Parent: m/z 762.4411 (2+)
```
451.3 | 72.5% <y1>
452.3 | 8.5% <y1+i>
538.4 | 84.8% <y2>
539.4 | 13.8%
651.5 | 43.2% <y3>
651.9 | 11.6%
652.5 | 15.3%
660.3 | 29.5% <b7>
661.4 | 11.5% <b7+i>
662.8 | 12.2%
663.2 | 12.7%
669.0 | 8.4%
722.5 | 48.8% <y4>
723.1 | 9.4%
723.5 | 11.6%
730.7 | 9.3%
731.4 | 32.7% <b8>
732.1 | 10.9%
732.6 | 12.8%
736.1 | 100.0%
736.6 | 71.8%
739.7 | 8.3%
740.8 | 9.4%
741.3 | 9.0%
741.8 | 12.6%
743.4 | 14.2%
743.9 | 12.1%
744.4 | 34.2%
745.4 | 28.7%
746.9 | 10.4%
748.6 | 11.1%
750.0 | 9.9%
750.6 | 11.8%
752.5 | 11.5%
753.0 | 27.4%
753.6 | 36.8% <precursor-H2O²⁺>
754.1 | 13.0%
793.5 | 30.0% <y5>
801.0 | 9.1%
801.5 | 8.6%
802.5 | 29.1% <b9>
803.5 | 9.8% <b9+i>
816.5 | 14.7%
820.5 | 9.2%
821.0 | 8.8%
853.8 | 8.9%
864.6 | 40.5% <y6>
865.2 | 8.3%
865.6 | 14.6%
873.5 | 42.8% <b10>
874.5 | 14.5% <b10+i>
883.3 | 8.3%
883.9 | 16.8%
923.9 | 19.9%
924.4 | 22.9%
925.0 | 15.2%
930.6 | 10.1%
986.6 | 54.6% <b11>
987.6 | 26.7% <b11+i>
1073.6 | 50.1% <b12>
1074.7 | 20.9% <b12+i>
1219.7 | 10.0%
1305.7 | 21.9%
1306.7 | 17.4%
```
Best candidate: DFLAGGVAAAISK(+304.21)
Match confidence: 0.99
Modified residues: an iTRAQ 8-plex tag on K13 | Chemical formula: C62[13C]7H114N17[15N]O20 | Error: +1.0 ppm | Explained intensity: 48% | Backbone bonds with an ion: 6 of 12 | Protein's organism: Mus musculus | Order taken from the database: D1-V7

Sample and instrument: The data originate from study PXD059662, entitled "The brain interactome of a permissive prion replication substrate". The sample was taken from Mus musculus. The study asks whether bank vole prion protein (BVPrP), a near-universal prion acceptor, has a different protein interaction network than mouse PrP in brain. Brains of knock-in mice expressing BVPrP, wild-type mice and PrP knockout controls were crosslinked in vivo by formaldehyde perfusion, PrP complexes were immunoprecipitated, and interactomes were compared by iTRAQ-labelled mass spectrometry. The proteins were cleaved with trypsin. Instrument = Orbitrap Fusion; fragmentation = CID. MS2 resolution: low (0.5 m/z tolerance).